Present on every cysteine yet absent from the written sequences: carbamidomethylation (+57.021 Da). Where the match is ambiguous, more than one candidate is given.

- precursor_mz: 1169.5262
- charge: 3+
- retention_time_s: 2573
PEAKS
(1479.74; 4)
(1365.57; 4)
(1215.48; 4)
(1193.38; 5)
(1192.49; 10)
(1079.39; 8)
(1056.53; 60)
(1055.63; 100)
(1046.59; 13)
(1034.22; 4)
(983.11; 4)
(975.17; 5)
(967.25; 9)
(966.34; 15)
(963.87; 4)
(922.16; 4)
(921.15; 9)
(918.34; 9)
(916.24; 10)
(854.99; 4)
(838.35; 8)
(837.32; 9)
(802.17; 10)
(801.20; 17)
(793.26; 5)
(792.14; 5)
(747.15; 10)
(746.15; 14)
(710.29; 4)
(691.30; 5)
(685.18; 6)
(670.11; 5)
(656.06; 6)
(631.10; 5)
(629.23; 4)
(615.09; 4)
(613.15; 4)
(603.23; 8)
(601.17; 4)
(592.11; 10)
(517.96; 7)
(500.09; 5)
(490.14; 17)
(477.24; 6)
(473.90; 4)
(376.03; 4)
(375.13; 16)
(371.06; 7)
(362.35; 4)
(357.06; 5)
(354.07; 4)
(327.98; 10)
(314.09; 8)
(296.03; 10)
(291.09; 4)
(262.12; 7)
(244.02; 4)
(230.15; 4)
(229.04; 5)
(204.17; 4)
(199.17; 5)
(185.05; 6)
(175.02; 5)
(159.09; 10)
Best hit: QDMPDDVPAMEWWDSVILTQDLETVDDASGK
Confidence: 90%
Mods: none | Molecular formula: C151H228N36O56S2 | Observed mass: 3505.557 Da
Labelled peaks:
* 1055.63 = b18-18^2
* 801.20 = b7
* 375.13 = b3
* 746.15 = y14^2
* 1046.59 = y19^2
* 592.11 = y6
* 159.09 = immonium W
* 802.17 = b7+i
* 921.15 = y9
* 477.24 = y5
* 685.18 = b6-17
* 357.06 = b3-18
* 792.14 = y8
* 691.30 = y7
* 1034.22 = y10
* 204.17 = y2
* 922.16 = y9+i
* 376.03 = b3+i
* 244.02 = b2
* 291.09 = y3

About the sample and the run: Species in the dataset: Drosophila melanogaster and Homo sapiens. Protease used: trypsin. Instrument | Orbitrap Fusion. Fragment tolerance: 0.5 m/z.